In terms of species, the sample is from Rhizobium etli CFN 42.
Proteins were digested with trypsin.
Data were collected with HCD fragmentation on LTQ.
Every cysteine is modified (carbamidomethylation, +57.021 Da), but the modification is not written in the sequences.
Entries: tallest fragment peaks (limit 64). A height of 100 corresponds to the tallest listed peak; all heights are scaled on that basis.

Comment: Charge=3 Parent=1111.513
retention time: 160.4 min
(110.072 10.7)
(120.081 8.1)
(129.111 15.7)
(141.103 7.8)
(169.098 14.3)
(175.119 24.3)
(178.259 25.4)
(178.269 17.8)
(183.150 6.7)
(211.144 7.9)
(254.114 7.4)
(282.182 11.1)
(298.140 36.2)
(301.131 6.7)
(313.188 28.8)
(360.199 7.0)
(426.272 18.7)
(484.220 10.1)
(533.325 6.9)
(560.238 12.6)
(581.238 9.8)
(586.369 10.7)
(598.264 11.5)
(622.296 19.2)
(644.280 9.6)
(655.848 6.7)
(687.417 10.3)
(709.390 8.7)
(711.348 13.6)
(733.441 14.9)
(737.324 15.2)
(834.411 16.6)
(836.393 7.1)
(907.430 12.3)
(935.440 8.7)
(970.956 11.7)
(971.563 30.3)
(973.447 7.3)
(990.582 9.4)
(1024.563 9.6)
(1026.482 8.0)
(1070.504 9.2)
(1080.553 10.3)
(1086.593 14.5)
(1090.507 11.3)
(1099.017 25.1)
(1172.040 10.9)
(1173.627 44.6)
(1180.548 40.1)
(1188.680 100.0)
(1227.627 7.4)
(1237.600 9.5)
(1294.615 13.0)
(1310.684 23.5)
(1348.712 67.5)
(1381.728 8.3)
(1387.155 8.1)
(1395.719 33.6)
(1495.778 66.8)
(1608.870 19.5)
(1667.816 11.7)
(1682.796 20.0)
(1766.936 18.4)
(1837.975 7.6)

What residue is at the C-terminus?
Arginine [R].

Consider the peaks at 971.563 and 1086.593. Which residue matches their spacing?
Observed difference: 115.030. Matching residue: aspartate (D). Residue mass: 115.027.

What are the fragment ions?
ion	m/z
y14	1495.78
y11	1173.63
y23(2+)	1180.55
internal PAE	298.14
y9	971.56
y22(2+)	1099.02
y1	175.12
y12	1310.68
y16(2+)	834.41
y10	1086.59
internal PAEWNI	711.35
b5	560.24
y19(2+)	970.96
y16	1667.82
internal PAEWN	598.26
y22-NH3(2+)	1090.51
y23-NH3(2+)	1172.04
y5	586.37
imm. H	110.07
y6	687.42
internal PAEW	484.22
y21(2+)	1070.50
y18(2+)	935.44
y13	1381.73
y26(2+)	1387.16
imm. F	120.08
y20-NH3(2+)	1026.48
b8	973.45
y12(2+)	655.85

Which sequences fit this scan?
1. FDPAEWNIYGAQASDGDNAHSDGNLTGQLLR: confident, 99%

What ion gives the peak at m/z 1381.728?
m/z 1381.728 = y13; the last 13 residues (AHSDGNLTGQLLR), charge 1+.

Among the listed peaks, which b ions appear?
b5 and b8.